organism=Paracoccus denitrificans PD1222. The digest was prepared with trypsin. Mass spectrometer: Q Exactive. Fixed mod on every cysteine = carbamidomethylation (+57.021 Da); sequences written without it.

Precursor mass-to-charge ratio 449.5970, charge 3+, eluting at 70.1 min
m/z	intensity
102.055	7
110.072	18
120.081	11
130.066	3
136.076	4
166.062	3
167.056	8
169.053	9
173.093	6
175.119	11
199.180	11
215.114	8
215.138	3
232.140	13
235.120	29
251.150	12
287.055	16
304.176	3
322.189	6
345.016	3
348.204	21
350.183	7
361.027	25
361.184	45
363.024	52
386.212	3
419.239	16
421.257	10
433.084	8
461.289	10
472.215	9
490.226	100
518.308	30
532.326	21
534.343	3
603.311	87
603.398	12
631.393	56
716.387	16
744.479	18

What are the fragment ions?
[(232.140, "y2 +RG"), (361.184, "y3 +E"), (490.226, "y4 +E"), (603.311, "y5 +I"), (348.204, "b3 +IPH"), (461.289, "b4 +L"), (532.326, "b5 +A"), (631.393, "b6 +V"), (744.479, "b7 +I"), (215.114, "y2-NH3"), (472.215, "y4-H2O"), (603.398, "a6"), (235.120, "int. PH"), (251.150, "int. HL"), (322.189, "int. HLA"), (419.239, "int. PHLA"), (421.257, "int. HLAV"), (518.308, "int. PHLAV"), (102.055, "immonium E"), (110.072, "immonium H")]

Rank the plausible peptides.
IPHLAVIIEERG, 99%

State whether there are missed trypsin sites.
1 (after R11).